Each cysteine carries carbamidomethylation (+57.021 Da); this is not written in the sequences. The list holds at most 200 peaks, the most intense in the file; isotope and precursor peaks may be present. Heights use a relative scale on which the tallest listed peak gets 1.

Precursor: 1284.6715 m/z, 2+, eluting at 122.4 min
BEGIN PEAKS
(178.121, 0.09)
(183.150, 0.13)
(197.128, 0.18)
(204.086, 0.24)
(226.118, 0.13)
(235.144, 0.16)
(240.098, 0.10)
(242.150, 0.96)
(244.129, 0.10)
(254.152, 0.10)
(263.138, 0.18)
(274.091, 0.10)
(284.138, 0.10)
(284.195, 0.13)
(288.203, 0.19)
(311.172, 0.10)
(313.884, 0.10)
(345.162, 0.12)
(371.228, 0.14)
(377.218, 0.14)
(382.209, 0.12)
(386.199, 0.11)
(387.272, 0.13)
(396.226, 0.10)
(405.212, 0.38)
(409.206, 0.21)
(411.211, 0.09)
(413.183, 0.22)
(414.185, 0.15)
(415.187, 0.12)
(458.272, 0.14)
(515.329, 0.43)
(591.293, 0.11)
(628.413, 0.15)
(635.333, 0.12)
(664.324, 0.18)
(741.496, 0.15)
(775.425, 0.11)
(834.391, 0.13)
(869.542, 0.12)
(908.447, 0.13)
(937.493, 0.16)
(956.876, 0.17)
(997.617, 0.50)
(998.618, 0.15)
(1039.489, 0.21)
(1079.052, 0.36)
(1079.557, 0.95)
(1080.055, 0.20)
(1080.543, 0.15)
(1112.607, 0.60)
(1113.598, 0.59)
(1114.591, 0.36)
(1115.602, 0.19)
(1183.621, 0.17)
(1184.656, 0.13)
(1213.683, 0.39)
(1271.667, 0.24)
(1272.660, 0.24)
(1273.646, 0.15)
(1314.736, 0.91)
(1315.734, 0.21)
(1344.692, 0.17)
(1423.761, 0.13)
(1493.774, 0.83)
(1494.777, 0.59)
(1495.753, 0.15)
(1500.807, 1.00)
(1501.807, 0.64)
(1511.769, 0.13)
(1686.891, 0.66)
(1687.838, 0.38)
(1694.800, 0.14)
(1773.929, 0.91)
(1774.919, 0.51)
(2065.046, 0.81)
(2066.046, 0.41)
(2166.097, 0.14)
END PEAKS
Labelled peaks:
| m/z | ion |
|---|---|
| 288.203 | y2 |
| 387.272 | y3 |
| 515.329 | y4 |
| 628.413 | y5 |
| 741.496 | y6 |
| 869.542 | y7 |
| 997.617 | y8 |
| 1213.683 | y10 |
| 1314.736 | y11 |
| 1500.807 | y12 |
| 1686.891 | y13 |
| 1773.929 | y14 |
| 2065.046 | y17 |
| 242.150 | b3 |
| 405.212 | b4 |
| 377.218 | a4 |
| 226.118 | int. VGS-H2O |
| 235.144 | int. VY-CO |
| 244.129 | int. VGS |
| 263.138 | int. VY |
| 998.618 | y8 isotope |
| 1315.734 | y11 isotope |
| 1501.807 | y12 isotope |
| 1774.919 | y14 isotope |
| 2066.046 | y17 isotope |
Potential peptides:
1. AAVYVGSFSWWTTDQQLIQVIR | 99%
Chemical formula: C120H178N30O33
Calculated mass: 2567.3173 Da
Precursor mass error: +4.4 ppm
Intensity explained: 48%
Bond coverage: 15 of 21
Neutral mass: 2567.328 Da

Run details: The sample derives from Homo sapiens. Cells lysed in urea/thiourea/CHAPS buffer, proteins stacked in acrylamide gel, in-gel trypsin digestion; label-free LC-MS on Ultimate 3000 RSLC with 2 h gradient and Q Exactive Plus, data-dependent top10; MaxQuant LFQ. Experimental condition: strain: VM-CUB-1; material: cultured cells; genotype: empty vector control; health: urothelial carcinoma; medium: DMEM GlutaMAX with 10% fetal calf serum. Protease for the digest: trypsin. Note that fragmentation was by HCD.